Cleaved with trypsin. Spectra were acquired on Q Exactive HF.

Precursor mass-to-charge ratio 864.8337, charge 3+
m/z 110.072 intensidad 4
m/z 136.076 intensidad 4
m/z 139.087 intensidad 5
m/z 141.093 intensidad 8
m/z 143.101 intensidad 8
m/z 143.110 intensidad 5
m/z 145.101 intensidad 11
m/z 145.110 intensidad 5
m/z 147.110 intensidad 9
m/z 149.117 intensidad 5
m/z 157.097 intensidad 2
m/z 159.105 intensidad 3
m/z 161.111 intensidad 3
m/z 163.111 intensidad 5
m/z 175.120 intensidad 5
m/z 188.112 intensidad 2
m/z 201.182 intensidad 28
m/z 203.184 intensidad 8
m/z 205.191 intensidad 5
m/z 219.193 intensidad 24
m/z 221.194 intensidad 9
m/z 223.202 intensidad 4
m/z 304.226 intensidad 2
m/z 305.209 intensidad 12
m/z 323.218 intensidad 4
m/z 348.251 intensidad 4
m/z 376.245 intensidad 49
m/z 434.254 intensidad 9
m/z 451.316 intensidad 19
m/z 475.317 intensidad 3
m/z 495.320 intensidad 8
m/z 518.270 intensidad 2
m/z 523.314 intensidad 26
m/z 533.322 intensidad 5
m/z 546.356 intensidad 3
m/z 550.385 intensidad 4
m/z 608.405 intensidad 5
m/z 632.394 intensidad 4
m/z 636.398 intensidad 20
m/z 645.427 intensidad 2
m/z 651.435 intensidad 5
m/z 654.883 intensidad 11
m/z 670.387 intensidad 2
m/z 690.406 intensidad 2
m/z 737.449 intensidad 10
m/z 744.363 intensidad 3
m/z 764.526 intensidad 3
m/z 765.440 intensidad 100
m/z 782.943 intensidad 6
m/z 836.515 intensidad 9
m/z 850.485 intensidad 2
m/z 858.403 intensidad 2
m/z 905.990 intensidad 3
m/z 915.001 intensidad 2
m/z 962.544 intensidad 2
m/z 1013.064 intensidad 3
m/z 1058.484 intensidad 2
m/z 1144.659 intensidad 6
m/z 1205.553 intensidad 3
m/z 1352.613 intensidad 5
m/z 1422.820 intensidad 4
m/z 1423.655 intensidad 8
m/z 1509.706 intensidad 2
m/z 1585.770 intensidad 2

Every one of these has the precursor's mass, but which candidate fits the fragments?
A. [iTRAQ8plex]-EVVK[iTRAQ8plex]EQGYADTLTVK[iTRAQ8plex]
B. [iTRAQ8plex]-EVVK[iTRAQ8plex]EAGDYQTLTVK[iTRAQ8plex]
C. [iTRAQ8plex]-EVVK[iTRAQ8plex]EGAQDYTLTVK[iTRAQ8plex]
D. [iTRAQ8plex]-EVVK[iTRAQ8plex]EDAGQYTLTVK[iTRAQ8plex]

D, i.e. [iTRAQ8plex]-EVVK[iTRAQ8plex]EDAGQYTLTVK[iTRAQ8plex]. In terms of matched b and y ions, the counts are 8 for A, 8 for B, 9 for C and 11 for D.

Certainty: 0.99
Assigned peaks: 451.316 [y_1], 550.385 [y_2], 651.435 [y_3], 764.526 [y_4], 434.254 [b_1], 533.322 [b_2], 632.394 [b_3], 654.883 [b_6++], 690.406 [b_7++], 782.943 [b_9++], 915.001 [b_11++], 905.990 [b_11-H2O++], 962.544 [b_12-H2O++], 1013.064 [b_13-H2O++], 136.076 [immonium Y]